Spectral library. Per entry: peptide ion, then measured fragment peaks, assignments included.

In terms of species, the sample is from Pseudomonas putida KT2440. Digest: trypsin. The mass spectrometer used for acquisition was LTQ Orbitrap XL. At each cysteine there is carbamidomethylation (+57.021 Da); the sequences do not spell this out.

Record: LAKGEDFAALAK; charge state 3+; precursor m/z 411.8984
86.097, 100% (immonium L/I)
120.081, 91% (immonium F)
129.102, 98% (y1-H2O)
130.086, 3% (y1-NH3)
147.112, 23% (y1)
157.133, 11% (a2)
175.119, 12%
185.128, 15% (b2)
200.138, 6% (y2-H2O)
218.149, 38% (y2)
221.128, 3%
256.165, 6% (internal AAL)
276.166, 15%
331.235, 15% (y3)
367.196, 5%
375.235, 46%
401.220, 3%
402.270, 37% (y4)
473.307, 36% (y5)
501.223, 3%
545.340, 7%
560.798, 7% (y11²⁺)
561.297, 30%
614.310, 20% (b6)
648.330, 27%
761.387, 3% (b7)
921.464, 10% (y9)
Chance of being right: 99%